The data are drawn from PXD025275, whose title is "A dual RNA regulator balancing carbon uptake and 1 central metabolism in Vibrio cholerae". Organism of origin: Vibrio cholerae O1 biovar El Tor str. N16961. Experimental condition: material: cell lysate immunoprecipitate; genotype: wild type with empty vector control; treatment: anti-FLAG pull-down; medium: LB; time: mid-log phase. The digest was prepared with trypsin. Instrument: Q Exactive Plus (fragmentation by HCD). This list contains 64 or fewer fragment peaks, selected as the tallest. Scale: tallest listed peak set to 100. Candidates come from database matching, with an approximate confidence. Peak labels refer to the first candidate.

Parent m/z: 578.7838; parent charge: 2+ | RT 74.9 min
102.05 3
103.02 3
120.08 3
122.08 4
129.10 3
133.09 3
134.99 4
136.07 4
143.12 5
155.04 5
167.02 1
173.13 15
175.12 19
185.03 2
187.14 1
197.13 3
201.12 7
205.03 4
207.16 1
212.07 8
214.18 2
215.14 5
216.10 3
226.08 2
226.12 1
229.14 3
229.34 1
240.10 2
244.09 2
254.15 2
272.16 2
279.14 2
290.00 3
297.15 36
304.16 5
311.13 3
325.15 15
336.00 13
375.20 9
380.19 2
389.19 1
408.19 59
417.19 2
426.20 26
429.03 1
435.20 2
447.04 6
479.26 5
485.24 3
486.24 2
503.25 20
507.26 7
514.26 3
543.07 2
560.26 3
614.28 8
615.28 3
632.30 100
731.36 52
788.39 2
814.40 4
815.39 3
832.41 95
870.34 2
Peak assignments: 175.12 = y(1), 304.16 = y(2), 375.20 = y(3), 503.25 = y(4), 632.30 = y(5), 731.36 = y(6), 832.41 = y(7), 155.04 = b(2), 212.07 = b(3), 325.15 = b(4), 426.20 = b(5), 485.24 = y(4)-H2O, 614.28 = y(5)-H2O, 814.40 = y(7)-H2O, 815.39 = y(7)-NH3, 408.19 = b(5)-H2O, 507.26 = b(6)-H2O, 297.15 = a(4), 173.13 = int(TV-CO), 187.14 = int(IT-CO), 197.13 = int(IT-H2O), 201.12 = int(TV), 215.14 = int(IT), 254.15 = int(GIT-H2O), 272.16 = int(GIT), 102.05 = immonium E
Potential peptides:
* GN[-17.0265]GITVEQAER	0.70
Precursor neutral mass: 1155.553 Da